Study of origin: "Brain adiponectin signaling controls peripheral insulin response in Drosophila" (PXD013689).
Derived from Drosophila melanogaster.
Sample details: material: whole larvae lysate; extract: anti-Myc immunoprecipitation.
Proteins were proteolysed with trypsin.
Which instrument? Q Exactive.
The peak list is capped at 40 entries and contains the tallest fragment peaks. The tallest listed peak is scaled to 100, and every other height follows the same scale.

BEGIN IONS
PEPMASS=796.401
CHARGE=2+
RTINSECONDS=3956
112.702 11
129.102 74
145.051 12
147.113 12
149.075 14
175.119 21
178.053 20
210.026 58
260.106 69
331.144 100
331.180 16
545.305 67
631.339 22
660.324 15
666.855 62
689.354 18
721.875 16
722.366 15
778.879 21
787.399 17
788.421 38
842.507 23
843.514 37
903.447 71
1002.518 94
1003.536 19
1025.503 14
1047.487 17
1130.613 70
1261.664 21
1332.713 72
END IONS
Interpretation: MQAMKVDKDGALER
Probability correct: 0.99
Alternatives: none close
Modified residues: none
Calculated mass: 1590.7858 Da
Matched intensity: 72%
Bond coverage: 9 of 13
Assignments:
* 331.144 = b(3)
* 1002.518 = y(9)
* 1332.713 = y(12)
* 903.447 = y(8)
* 1130.613 = y(10)
* 260.106 = b(2)
* 545.305 = y(5)
* 666.855 = y(12)²⁺
* 788.421 = y(7)
* 631.339 = y(11)²⁺
* 1261.664 = y(11)
* 175.119 = y(1)
* 689.354 = b(6)
* 787.399 = precursor-H2O²⁺
* 1047.487 = b(9)
* 721.875 = y(13)-H2O²⁺
* 331.180 = int AMK
* 722.366 = y(13)-NH3²⁺
* 660.324 = y(6)